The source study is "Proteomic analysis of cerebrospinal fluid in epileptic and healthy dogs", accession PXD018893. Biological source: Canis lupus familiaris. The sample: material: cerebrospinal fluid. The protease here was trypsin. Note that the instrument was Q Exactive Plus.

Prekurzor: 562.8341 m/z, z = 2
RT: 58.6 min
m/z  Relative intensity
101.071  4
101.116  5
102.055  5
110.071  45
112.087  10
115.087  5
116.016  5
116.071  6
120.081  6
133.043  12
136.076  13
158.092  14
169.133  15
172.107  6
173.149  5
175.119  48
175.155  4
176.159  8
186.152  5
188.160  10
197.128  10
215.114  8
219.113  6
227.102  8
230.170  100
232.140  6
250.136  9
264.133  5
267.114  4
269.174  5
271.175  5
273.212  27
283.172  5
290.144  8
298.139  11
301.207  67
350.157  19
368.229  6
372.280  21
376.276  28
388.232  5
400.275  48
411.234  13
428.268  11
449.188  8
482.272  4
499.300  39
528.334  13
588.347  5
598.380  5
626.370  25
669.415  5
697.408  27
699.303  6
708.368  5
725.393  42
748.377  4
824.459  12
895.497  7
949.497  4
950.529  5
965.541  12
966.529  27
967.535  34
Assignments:
y1: 175.12
y2: 232.14
y5: 499.30
y7: 725.39
y8: 824.46
b1: 301.21
b2: 400.28
b4: 626.37
b5: 697.41
y1-NH3: 158.09
y2-NH3: 215.11
y4-NH3: 411.23
y5-NH3: 482.27
y7-NH3: 708.37
a1: 273.21
a2: 372.28
a5: 669.42
internal-VP-CO: 169.13
internal-VP: 197.13
internal-PE: 227.10
internal-PEA: 298.14
Imm-E: 102.06
Imm-R-NH3: 112.09
whole tag: 230.17
Candidate sequences:
1. [TMT6plex]-AVPEAPVGR (firm)
Calculated monoisotopic mass: 1123.6552 Da
Mass error: -1.4 ppm
Matched intensity: 60%
Cleavages seen: 6 of 8
Protein: Immunoglobulin superfamily member 8 (IGSF8, A0A8P0PAG0)
Protein positions: 497-505
Order taken from the database: P3-E4, P6-V7